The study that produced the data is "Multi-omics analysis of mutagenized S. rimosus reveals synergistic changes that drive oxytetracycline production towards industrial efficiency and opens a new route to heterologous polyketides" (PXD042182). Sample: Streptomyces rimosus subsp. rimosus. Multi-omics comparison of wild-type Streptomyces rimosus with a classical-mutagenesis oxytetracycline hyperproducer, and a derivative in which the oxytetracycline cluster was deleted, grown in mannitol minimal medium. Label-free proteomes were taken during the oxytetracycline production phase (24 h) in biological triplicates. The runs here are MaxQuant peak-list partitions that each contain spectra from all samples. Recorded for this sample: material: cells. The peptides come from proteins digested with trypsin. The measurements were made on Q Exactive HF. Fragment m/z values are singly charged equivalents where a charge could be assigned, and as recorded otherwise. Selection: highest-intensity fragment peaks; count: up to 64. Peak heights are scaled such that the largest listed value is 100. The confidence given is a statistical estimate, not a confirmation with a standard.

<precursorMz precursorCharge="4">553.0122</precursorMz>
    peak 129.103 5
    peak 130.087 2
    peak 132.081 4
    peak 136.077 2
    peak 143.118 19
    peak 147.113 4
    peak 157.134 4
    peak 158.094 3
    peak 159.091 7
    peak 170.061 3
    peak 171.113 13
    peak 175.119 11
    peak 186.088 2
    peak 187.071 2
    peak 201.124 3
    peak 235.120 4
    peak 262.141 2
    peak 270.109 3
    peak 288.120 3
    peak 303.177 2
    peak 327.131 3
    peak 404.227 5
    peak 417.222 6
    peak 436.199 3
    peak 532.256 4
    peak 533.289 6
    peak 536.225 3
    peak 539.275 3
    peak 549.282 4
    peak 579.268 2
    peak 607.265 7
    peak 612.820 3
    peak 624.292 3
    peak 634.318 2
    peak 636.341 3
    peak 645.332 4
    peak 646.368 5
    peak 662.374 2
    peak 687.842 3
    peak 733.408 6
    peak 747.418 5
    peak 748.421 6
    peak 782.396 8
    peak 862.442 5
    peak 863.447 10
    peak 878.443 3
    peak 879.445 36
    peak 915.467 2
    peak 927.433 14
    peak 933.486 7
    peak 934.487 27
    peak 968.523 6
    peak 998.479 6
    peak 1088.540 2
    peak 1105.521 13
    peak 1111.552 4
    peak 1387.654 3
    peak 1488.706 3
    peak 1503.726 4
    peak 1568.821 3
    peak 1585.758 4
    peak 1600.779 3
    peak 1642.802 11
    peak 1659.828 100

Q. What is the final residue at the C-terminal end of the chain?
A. Arginine, symbol R.

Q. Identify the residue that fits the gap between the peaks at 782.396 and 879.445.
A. The peaks are 97.049 apart, matching proline (P) with residue mass 97.053.

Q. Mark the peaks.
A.
175.119: y1+
303.177: y3+
417.222: y4+
532.256: y5+
645.332: y6+
782.396: y7+
879.445: y8+
1387.654: y13+
1488.706: y14+
1585.758: y15+
624.292: b6+
158.094: y1-NH3+
270.109: internal TDA-H2O
288.120: internal TDA
159.091: imm(W)

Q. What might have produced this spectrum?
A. WATHGAPTDANAHPHLDNAGR - high, 99%

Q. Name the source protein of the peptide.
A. Glutamine--fructose-6-phosphate aminotransferase [isomerizing] (glmS3, A0ABY3Z585), residues 75 to 95.

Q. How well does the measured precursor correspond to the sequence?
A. From the calculated m/z, 553.0125, an error of -0.5 ppm follows.

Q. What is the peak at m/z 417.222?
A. Ion y4+ is the peak at m/z 417.222: the last 4 residues (NAGR), charge 1+.